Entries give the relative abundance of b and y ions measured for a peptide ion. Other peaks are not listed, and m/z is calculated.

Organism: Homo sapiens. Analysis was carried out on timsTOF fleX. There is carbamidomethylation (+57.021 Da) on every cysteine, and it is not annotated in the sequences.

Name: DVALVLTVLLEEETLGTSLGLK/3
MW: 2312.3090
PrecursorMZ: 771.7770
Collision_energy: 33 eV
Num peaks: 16
399.224 74 b4
498.292 48 b5
574.314 35 y11++
611.376 56 b6
618.382 100 y6
638.835 53 y12++
675.404 80 y7
712.424 38 b7
751.919 43 y14++
788.488 34 y8
811.492 58 b8
889.535 38 y9
1018.578 8 y10
1147.620 27 y11
1276.663 46 y12
1502.831 31 y14

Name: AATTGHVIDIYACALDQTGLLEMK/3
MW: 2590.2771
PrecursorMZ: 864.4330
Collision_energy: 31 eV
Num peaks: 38
278.153 20 y2
407.196 64 y3
490.264 36 b10++
520.280 76 y4
539.257 36 b6
574.305 66 y10++
607.314 41 b12++
609.824 39 y11++
633.364 20 y5
638.326 25 b7
687.330 58 b13++
689.839 65 y12++
690.385 52 y6
722.848 52 b14++
725.357 36 y13++
751.410 47 b8
779.390 100 b15++
791.433 62 y7
836.904 48 b16++
863.431 41 y15++
866.437 30 b9
900.933 30 b17++
919.492 40 y8
951.457 56 b18++
979.521 45 b10
979.967 26 b19++
1034.519 40 y9
1036.510 44 b20++
1093.052 87 b21++
1142.584 21 b11
1147.603 46 y10
1157.573 33 b22++
1213.621 7 b12
1218.640 7 y11
1223.093 8 b23++
1373.652 22 b13
1378.671 36 y12
1444.689 24 b14

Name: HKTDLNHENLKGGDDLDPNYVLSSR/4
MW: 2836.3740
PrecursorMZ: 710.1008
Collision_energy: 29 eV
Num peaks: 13
349.183 53 y3
462.267 31 y4
468.251 53 y8++
488.236 90 b8++
525.764 100 y9++
561.336 83 y5
722.868 77 b13++
724.399 79 y6
838.442 78 y7
935.495 57 y8
951.951 59 b17++
1050.521 34 y9
1057.499 97 b19++

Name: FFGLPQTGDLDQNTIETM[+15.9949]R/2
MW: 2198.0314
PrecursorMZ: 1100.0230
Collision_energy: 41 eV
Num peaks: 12
295.144 13 b2
423.202 79 y3
552.245 100 y4
665.329 39 y5
690.361 80 b6
791.409 56 b7
880.419 73 y7
963.457 18 b9
1008.478 30 y8
1123.505 52 y9
1351.616 12 y11
1408.637 11 y12

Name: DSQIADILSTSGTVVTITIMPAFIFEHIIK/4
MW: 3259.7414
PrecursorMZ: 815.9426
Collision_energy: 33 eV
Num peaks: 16
510.340 72 y4
515.246 24 b5
673.370 100 y11++
743.357 42 b7
780.436 26 y13++
836.978 51 y14++
887.502 61 y15++
899.535 28 y7
937.036 49 y16++
943.473 45 b9
1046.603 27 y8
1065.605 32 y19++
1109.121 63 y20++
1159.645 11 y21++
1214.693 23 y10
1345.734 14 y11

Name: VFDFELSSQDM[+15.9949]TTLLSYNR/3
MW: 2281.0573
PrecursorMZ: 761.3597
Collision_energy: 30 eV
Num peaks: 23
247.144 23 b2
362.171 58 b3
452.225 82 y3
509.239 30 b4
539.257 100 y4
557.782 65 y9++
615.295 52 y10++
638.282 52 b5
652.341 51 y5
679.324 33 y11++
722.840 39 y12++
751.366 75 b6
765.425 68 y6
766.357 39 y13++
838.398 33 b7
866.473 34 y7
960.954 47 y16++
967.521 43 y8
1018.467 44 y17++
1053.489 43 b9
1114.556 26 y9
1229.583 34 y10
1315.551 7 b11

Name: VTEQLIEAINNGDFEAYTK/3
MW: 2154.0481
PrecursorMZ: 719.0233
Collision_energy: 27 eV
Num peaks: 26
248.160 16 y2
411.224 9 y3
465.714 62 y8++
482.261 10 y4
522.735 58 y9++
571.309 9 b5
579.757 100 y10++
611.304 56 y5
671.817 62 y12++
684.393 69 b6
736.339 43 y13++
758.372 42 y6
792.881 62 y14++
813.435 86 b7
849.423 68 y15++
873.399 36 y7
884.472 58 b8
913.452 16 y16++
930.420 77 y8
977.973 9 y17++
997.556 8 b9
1044.463 33 y9
1111.599 48 b10
1158.506 62 y10
1225.642 8 b11
1397.691 38 b13

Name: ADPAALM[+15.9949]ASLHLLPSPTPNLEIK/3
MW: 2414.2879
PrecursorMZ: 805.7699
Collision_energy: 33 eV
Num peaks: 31
355.161 25 b4
426.198 55 b5
456.263 28 y8++
539.282 79 b6
547.769 52 b11++
548.306 81 y10++
604.311 54 b12++
604.848 41 y11++
660.853 79 b13++
686.318 26 b7
709.379 38 b14++
752.895 28 b15++
757.355 29 b8
801.421 45 b16++
814.467 15 y7
829.977 27 y15++
865.496 41 y16++
911.520 14 y8
939.014 32 y17++
957.471 14 b10
957.493 23 b19++
995.556 100 y18++
998.552 36 y9
1031.074 36 y19++
1066.593 27 y20++
1094.530 25 b11
1095.604 54 y10
1115.119 27 y21++
1207.614 24 b12
1208.688 22 y11
1320.698 14 b13

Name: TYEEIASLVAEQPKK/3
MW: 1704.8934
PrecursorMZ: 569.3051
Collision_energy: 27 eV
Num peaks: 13
500.319 13 y4
523.203 20 b4
592.356 91 y11++
629.362 12 y5
636.288 38 b5
700.399 62 y6
707.325 20 b6
721.398 92 y13++
794.357 26 b7
799.467 55 y7
802.930 60 y14++
999.583 42 y9
1070.620 100 y10

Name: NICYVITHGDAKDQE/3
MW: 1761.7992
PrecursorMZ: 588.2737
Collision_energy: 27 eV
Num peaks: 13
450.196 52 y8++
500.720 46 y9++
519.241 34 y4
557.262 46 y10++
590.278 34 y5
606.796 30 y11++
688.328 31 y12++
762.326 36 y7
768.343 100 y13++
824.885 60 y14++
899.385 17 y8
1000.433 23 y9
1113.517 39 y10